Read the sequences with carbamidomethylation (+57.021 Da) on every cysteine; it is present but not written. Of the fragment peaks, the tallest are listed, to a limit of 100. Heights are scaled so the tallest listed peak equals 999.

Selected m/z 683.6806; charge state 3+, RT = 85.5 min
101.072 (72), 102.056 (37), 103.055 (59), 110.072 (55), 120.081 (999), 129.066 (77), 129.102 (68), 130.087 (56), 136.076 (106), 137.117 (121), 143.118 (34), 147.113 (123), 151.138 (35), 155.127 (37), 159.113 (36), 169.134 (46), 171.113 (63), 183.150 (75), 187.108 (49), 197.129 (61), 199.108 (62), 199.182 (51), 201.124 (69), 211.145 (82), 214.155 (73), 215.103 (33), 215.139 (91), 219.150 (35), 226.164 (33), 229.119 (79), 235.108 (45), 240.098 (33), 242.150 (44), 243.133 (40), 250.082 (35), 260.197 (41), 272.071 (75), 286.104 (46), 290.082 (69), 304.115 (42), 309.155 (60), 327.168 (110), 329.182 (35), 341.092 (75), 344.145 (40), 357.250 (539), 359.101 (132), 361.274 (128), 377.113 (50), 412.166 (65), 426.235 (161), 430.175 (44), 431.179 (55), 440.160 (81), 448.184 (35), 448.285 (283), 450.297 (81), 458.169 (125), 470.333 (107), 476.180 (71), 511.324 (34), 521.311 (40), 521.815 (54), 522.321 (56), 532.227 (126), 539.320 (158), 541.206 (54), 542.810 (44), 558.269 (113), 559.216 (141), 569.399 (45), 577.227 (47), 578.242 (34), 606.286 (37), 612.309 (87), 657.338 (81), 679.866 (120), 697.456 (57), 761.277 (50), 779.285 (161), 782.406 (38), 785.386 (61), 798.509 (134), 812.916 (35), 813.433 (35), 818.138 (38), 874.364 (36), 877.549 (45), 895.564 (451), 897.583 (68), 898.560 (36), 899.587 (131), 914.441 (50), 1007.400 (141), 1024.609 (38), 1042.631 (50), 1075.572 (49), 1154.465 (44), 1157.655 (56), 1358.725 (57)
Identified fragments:
101.072: imm. Q
102.056: a1
120.081: imm. F
129.102: y1-H2O
130.087: y1-NH3
147.113: y1
159.113: int. SV-CO
171.113: int. PT-CO
183.150: int. IP-CO
187.108: int. SV
199.108: int. PT
201.124: int. VT
211.145: int. IP
229.119: int. DL
260.197: y2
272.071: b2-H2O
286.104: int. TSD-H2O
290.082: b2
304.115: int. TSD
309.155: int. PTQ-H2O
327.168: int. PTQ
329.182: int. TQV
344.145: int. DLD
357.250: y3
359.101: b3-H2O
377.113: b3
426.235: int. PTQV
431.179: int. SDLD
448.184: a4
448.285: y8(2+)
458.169: b4-H2O
470.333: y4
476.180: b4
521.815: y9(2+)
522.321: y9(2+) 13C
539.320: int. PTQVI
559.216: b5-H2O
569.399: y5
577.227: b5
697.456: y6
761.277: b7-H2O
779.285: b7
798.509: y7
874.364: b8-H2O
877.549: y8-H2O
895.564: y8
1007.400: b9
1024.609: y9-H2O
1042.631: y9
1154.465: b10
1157.655: y10
First choice: ECSVTSDLDFPTQVIPLK (99%)
Monoisotopic mass: 2048.0136 Da
Mass error: +3.1 ppm
Matched intensity: 66%
Taxon: Homo sapiens
Order not fixed by the main ion series: E1-C2, S6-D7

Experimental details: Organism(s): Homo sapiens. Recorded for this sample: extract: whole proteome; method: triplex SILAC (light/medium/heavy), basic reversed-phase fractionation, Q Exactive; silac mix: light DMSO, medium lenalidomide 1 uM, heavy lenalidomide 10 uM; fraction: 09. Proteins were digested with trypsin. Fragmentation mode: HCD.